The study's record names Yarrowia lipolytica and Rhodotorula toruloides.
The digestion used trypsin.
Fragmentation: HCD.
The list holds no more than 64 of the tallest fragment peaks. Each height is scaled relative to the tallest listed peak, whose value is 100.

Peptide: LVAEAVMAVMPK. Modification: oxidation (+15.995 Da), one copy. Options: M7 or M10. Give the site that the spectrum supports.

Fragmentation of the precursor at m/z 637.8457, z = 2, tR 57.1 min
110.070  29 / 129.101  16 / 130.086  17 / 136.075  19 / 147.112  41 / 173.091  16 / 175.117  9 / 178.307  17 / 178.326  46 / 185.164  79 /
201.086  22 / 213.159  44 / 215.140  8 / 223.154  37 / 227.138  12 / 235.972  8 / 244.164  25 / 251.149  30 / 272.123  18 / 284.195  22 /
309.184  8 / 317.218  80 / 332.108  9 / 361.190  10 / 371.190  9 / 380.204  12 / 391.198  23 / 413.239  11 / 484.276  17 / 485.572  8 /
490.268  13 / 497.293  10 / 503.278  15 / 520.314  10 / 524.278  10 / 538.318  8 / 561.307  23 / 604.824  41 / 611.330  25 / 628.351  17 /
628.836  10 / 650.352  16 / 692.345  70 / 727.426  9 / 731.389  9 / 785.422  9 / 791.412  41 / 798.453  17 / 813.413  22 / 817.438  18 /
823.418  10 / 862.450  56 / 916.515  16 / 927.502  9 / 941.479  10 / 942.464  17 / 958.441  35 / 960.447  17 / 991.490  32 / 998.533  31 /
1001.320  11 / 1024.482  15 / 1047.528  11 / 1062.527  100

Placement on M10 fits y3 at 391.198, y4 at 490.268 and y5 at 561.307; placement on M7 does not. The site turns out to be M10: LVAEAVMAVM(ox)PK.

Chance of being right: 99%
Identified fragments:
  129.101 y1-H2O
  130.086 y1-NH3
  147.112 y1
  173.091 int(AE-CO)
  185.164 a2
  201.086 int(AE)
  213.159 b2
  227.138 y2-NH3
  244.164 y2
  272.123 int(AEA)
  284.195 b3
  371.190 int(VAEA)
  391.198 y3
  413.239 b4
  484.276 b5
  490.268 y4
  561.307 y5
  628.351 y6-CH4SO
  628.836 parent-H2O 2+
  692.345 y6
  785.422 b8
  791.412 y7
  798.453 y8-CH4SO
  862.450 y8
  991.490 y9
  998.533 y10-CH4SO
  1062.527 y10